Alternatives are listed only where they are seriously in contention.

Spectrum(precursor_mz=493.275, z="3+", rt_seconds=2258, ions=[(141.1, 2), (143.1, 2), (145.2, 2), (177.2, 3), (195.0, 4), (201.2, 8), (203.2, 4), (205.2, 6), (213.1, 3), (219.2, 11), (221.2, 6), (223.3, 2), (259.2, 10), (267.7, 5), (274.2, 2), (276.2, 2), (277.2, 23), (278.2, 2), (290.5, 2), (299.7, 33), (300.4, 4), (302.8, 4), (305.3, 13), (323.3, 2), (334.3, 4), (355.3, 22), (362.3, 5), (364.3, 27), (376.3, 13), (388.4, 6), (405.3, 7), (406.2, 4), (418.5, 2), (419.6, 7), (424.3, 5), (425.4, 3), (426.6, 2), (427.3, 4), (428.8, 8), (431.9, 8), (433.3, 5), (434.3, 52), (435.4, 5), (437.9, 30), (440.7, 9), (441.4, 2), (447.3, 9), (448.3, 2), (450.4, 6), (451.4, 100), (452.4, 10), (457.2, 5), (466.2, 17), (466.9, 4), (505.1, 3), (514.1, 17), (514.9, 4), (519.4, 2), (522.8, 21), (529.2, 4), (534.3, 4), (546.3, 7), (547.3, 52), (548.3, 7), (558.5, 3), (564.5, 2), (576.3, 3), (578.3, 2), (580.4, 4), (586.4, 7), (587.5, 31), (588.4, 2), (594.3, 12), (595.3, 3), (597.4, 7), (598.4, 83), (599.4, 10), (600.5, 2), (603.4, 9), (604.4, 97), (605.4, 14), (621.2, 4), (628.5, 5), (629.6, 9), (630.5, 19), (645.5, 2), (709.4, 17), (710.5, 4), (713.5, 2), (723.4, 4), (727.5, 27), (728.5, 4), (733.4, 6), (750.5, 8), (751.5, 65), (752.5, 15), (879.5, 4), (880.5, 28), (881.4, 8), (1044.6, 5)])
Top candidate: (itraq8)-ELGFEM(ox)K(itraq8) (0.99)
Calculated monoisotopic mass: 1476.8108 Da
Bonds covered: 6 of 6
Observed mass: 1476.803 Da
Order not shown by the fragments: none
Peaks accounted for: 299.7 y2^2, 364.3 y3^2, 376.3 b4^2, 428.8 y4-H2O^2, 434.3 b1, 435.4 b1 M+1, 437.9 y4^2, 440.7 b5^2, 451.4 y1, 452.4 y1 M+1, 466.2 y5^2, 514.1 y6-H2O^2 or b6^2, 522.8 y6^2, 547.3 b2, 548.3 b2 M+1, 580.4 y2-H2O, 586.4 b3-H2O, 598.4 y2, 599.4 y2 M+1, 604.4 b3, 605.4 b3 M+1, 709.4 y3-H2O, 727.5 y3, 728.5 y3 M+1, 751.5 b4, 752.5 b4 M+1, 880.5 b5, 881.4 b5 M+1, 1044.6 y6

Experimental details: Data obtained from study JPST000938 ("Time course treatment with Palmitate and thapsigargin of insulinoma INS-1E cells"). Organism(s): Rattus rattus. Digested with trypsin. Acquisition details: instrument LTQ Orbitrap Velos, fragmentation CID. Expect fragment mass errors of up to 0.5 m/z.